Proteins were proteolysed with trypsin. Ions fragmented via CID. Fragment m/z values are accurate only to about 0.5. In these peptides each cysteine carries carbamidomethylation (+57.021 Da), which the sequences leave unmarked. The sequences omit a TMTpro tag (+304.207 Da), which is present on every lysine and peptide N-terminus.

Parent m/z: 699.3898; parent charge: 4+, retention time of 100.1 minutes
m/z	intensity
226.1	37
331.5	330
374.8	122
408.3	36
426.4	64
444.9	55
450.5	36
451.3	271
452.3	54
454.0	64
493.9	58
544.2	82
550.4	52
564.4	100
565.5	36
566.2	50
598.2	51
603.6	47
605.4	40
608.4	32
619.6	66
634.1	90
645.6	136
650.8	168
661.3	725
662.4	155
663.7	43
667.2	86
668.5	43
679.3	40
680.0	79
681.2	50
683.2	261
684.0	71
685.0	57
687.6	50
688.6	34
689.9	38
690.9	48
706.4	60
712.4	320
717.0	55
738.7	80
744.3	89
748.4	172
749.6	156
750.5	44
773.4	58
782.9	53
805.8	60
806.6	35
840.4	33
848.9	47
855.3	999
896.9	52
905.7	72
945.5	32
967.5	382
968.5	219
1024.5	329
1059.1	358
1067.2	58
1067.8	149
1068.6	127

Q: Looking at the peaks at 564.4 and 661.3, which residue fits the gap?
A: The step is 96.9; proline (P) has residue mass 97.1 and matches it.

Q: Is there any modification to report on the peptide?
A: Yes, list phosphorylation on S6.

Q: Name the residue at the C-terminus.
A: The residue is lysine (K).

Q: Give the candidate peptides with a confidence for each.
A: EEAPAS[+79.9663]PLRPLYPQISPLK [very high, 99%]

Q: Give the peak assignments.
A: {"b(12)^2": 855.3, "y(3)": 661.3, "b(14)^2": 967.5, "y(3)^2": 331.5, "b(15)^2": 1024.5, "y(1)": 451.3, "y(4)": 748.4, "y(3) M+1": 662.4, "b(16)^2 or y(17)-H3PO4^2": 1067.8, "y(4)^2": 374.8, "y(2)": 564.4, "b(3)": 634.1, "y(7)^2": 544.2, "b(9)-H3PO4^2": 619.6, "b(12)-H3PO4^2": 805.8, "b(11)^2": 773.4, "b(17)-H3PO4^2": 1067.2, "b(10)^2": 717.0, "y(1) M+1": 452.3, "y(2) M+1": 565.5}

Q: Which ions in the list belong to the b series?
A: b3, b10, b11, b12, b14 and b15.

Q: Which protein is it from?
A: Forkhead box protein K1 (Foxk1, P42128), residues 194 to 212.